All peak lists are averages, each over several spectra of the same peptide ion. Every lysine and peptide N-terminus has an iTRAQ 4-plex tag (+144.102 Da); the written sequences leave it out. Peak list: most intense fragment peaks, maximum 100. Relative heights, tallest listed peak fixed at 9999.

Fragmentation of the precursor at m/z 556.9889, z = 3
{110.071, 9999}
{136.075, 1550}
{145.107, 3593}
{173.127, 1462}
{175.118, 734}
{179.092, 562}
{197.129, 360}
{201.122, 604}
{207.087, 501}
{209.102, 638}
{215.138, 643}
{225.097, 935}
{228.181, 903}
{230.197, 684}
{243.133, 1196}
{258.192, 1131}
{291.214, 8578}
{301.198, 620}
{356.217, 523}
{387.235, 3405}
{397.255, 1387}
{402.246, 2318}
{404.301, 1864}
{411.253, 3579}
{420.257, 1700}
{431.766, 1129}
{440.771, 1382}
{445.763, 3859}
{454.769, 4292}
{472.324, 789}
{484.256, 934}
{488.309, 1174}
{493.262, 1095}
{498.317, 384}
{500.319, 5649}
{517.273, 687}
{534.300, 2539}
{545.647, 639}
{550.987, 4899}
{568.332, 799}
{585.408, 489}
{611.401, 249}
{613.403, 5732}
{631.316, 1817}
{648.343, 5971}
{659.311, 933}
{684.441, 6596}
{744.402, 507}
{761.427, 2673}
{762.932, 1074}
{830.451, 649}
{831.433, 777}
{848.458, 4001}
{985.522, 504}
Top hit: IEILAHSINNEK (confidence 0.99)
Share of listed intensity explained: 87% | Order not shown by the fragments: none
Labelled peaks: 291.214 (y1), 420.257 (y2), 534.300 (y3), 648.343 (y4), 761.427 (y5), 848.458 (y6), 985.522 (y7), 493.262 (y7^2), 258.192 (b1), 387.235 (b2), 500.319 (b3), 613.403 (b4), 684.441 (b5), 411.253 (b6^2), 454.769 (b7^2), 568.332 (b9^2), 402.246 (y2-H2O), 517.273 (y3-NH3), 631.316 (y4-NH3), 744.402 (y5-NH3), 830.451 (y6-H2O), 831.433 (y6-NH3), 484.256 (y7-H2O^2), 445.763 (b7-H2O^2), 230.197 (a1), 472.324 (a3), 585.408 (a4), 550.987 (precursor-H2O^3), 173.127 (int. SI-CO), 201.122 (int. SI), 207.087 (int. HS-H2O), 209.102 (int. AH), 215.138 (int. EI-CO), 225.097 (int. HS), 243.133 (int. EI), 356.217 (int. EIL), 110.071 (imm(H)), 145.107 (tag ion)

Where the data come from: Organism: Plasmodium falciparum. Fragmentation technique: HCD.